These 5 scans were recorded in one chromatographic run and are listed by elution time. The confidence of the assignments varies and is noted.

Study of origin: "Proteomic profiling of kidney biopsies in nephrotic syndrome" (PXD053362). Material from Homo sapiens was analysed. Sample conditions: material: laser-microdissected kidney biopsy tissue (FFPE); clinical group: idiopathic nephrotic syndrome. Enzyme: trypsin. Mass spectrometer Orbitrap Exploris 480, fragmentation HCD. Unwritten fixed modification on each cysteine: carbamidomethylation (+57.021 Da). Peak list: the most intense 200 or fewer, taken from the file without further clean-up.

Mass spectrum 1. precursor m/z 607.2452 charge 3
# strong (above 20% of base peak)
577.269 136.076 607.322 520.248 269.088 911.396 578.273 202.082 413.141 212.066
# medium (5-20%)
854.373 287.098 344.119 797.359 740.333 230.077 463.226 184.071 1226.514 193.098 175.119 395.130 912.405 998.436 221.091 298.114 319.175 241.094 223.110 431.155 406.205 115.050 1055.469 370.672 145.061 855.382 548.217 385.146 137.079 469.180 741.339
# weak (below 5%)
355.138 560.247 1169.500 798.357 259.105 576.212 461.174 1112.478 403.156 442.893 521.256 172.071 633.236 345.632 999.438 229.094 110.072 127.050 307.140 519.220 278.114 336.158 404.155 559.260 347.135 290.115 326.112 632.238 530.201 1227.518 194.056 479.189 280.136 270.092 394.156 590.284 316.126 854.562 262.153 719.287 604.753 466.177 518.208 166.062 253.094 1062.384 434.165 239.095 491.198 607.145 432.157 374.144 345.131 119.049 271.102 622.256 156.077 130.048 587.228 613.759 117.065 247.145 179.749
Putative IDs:
1. [Formyl]-GGSGGSYGGGGSGGGYGGGSGSR (tentative)
2. GGSGGS[Formyl]YGGGGSGGGYGGGSGSR (tentative)
3. GGS[Formyl]GGSYGGGGSGGGYGGGSGSR (doubtful)
Same sequence; the site is what is uncertain.
Peak identities, taking the likeliest candidate:
175.119  y1
262.153  y2
319.175  y3
406.205  y4
463.226  y5
520.248  y6
577.269  y7
740.333  y8
370.672  y8(2+)
797.359  y9
854.373  y10
911.396  y11
998.436  y12
1055.469  y13
1112.478  y14
1169.500  y15
1226.514  y16
613.759  y16(2+)
230.077  b3
287.098  b4
344.119  b5
431.155  b6
223.110  y5-H2O(2+)
559.260  y7-H2O
560.247  y7-NH3
280.136  y7-H2O(2+)
491.198  y12-NH3(2+)
519.220  y13-H2O(2+)
548.217  y14-NH3(2+)
604.753  y16-H2O(2+)
212.066  b3-H2O
269.088  b4-H2O
326.112  b5-H2O
413.141  b6-H2O
576.212  b7-H2O
633.236  b8-H2O
1062.384  b15-H2O
115.050  a2
202.082  a3
259.105  a4
316.126  a5
403.156  a6
117.065  int GS-CO
127.050  int GS-H2O
145.061  int GS
172.071  int GGG
193.098  int YG-CO
221.091  int YG
229.094  int GGGG
278.114  int YGG
136.076  immonium Y
137.079  immonium Y isotope
270.092  b4-H2O isotope
432.157  b6 isotope
521.256  y6 isotope
578.273  y7 isotope
741.339  y8 isotope
798.357  y9 isotope
855.382  y10 isotope
912.405  y11 isotope
999.438  y12 isotope
1227.518  y16 isotope

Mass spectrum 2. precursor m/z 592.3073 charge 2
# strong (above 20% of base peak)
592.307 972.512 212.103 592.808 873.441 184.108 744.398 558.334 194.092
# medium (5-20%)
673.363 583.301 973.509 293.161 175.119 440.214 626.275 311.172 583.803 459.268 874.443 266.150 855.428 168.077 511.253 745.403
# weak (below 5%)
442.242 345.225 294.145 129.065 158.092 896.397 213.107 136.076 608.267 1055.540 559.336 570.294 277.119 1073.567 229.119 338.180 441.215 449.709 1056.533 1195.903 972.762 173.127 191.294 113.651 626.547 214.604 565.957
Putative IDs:
1. QT[Dehydrated]VEADVNGLR (fairly confident)
Peak identities:
175.119  y1
345.225  y3
459.268  y4
558.334  y5
673.363  y6
744.398  y7
873.441  y8
972.512  y9
1055.540  y10
212.103  b2
311.172  b3
440.214  b4
511.253  b5
626.275  b6
158.092  y1-NH3
442.242  y4-NH3
855.428  y8-H2O
194.092  b2-H2O
293.161  b3-H2O
294.145  b3-NH3
608.267  b6-H2O
184.108  a2
583.301  prec-H2O(2+)
592.307  prec(2+)
229.119  int VE
213.107  b2 isotope
441.215  b4 isotope
559.336  y5 isotope
583.803  prec-H2O(2+) isotope
592.808  prec(2+) isotope
745.403  y7 isotope
874.443  y8 isotope
973.509  y9 isotope

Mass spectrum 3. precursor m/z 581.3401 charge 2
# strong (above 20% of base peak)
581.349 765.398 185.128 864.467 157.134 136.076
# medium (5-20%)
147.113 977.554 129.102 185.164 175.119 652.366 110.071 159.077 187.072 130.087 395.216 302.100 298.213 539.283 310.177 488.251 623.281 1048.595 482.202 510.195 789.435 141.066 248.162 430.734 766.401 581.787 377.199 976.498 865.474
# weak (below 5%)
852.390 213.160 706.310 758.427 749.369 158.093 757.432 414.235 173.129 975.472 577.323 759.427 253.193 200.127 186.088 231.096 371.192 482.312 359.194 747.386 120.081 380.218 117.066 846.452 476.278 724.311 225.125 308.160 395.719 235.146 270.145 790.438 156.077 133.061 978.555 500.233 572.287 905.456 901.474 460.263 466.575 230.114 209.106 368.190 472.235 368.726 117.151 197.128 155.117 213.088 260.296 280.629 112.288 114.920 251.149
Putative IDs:
1. IAIVSTTVETK (confident)
Peak identities:
147.113  y1
248.162  y2
377.199  y3
476.278  y4
577.323  y5
765.398  y7
864.467  y8
977.554  y9
1048.595  y10
185.128  b2
298.213  b3
129.102  y1-H2O
130.087  y1-NH3
359.194  y3-H2O
747.386  y7-H2O
846.452  y8-H2O
157.134  a2
766.401  y7 isotope
865.474  y8 isotope
978.555  y9 isotope

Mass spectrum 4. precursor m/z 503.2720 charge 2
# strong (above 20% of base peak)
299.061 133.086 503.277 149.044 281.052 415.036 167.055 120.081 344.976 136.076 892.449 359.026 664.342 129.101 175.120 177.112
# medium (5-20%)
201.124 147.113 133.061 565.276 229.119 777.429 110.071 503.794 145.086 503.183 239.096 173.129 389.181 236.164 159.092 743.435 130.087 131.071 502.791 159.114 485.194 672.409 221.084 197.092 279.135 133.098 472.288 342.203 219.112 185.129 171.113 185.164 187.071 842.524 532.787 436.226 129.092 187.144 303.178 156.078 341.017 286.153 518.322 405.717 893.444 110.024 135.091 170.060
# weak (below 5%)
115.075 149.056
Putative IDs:
1. IDIVENRF (fairly confident)
Peak identities:
436.226  y3
565.276  y4
664.342  y5
777.429  y6
892.449  y7
229.119  b2
342.203  b3
201.124  a2
120.081  immonium F
893.444  y7 isotope

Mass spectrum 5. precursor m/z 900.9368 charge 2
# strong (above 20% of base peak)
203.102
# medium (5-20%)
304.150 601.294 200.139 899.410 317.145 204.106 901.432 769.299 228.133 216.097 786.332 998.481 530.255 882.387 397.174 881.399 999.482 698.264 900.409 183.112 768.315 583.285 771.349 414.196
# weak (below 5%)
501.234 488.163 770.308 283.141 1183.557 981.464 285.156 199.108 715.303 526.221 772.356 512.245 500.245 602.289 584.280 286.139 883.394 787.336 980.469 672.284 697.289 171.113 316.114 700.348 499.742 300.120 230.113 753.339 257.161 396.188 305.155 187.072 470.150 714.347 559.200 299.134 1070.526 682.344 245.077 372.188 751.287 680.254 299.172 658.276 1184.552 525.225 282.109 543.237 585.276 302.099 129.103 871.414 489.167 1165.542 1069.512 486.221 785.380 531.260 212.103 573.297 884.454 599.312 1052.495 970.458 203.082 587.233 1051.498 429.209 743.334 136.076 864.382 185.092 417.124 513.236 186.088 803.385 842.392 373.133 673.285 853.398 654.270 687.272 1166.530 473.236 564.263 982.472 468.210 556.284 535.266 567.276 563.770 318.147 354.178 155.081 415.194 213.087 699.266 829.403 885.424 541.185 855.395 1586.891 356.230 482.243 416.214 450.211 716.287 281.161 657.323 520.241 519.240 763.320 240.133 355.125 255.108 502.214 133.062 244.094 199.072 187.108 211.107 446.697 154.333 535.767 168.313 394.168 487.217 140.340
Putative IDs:
1. QVADEGDALVAGGVSQTPS (confident)
Peak identities:
203.102  y2
304.150  y3
519.240  y5
803.385  y9
228.133  b2
299.172  b3
414.196  b4
543.237  b5
715.303  b7
786.332  b8
998.481  b10
1069.512  b11
1183.557  b13
185.092  y2-H2O
286.139  y3-H2O
501.234  y5-H2O
502.214  y5-NH3
601.294  y6-NH3
657.323  y7-H2O
714.347  y8-H2O
785.380  y9-H2O
884.454  y10-H2O
885.424  y10-NH3
211.107  b2-NH3
281.161  b3-H2O
396.188  b4-H2O
397.174  b4-NH3
525.225  b5-H2O
526.221  b5-NH3
697.289  b7-H2O
698.264  b7-NH3
768.315  b8-H2O
769.299  b8-NH3
881.399  b9-H2O
882.387  b9-NH3
980.469  b10-H2O
981.464  b10-NH3
1051.498  b11-H2O
1052.495  b11-NH3
1165.542  b13-H2O
1166.530  b13-NH3
200.139  a2
171.113  int VA
186.088  int AGG
187.072  int AD
187.108  int VS
199.108  int TP
212.103  int QT-H2O
216.097  int SQ
230.113  int QT
244.094  int GDA
245.077  int DE
285.156  int VAGG
299.134  int SQT-H2O
302.099  int DEG
316.114  int ADE
317.145  int SQT
372.188  int GVSQ
373.133  int ADEG
416.214  int VSQT
417.124  int DEGD
204.106  y2 isotope
305.155  y3 isotope
318.147  int SQT isotope
699.266  b7-NH3 isotope
770.308  b8-NH3 isotope
787.336  b8 isotope
883.394  b9-NH3 isotope
982.472  b10-NH3 isotope
999.482  b10 isotope
1184.552  b13 isotope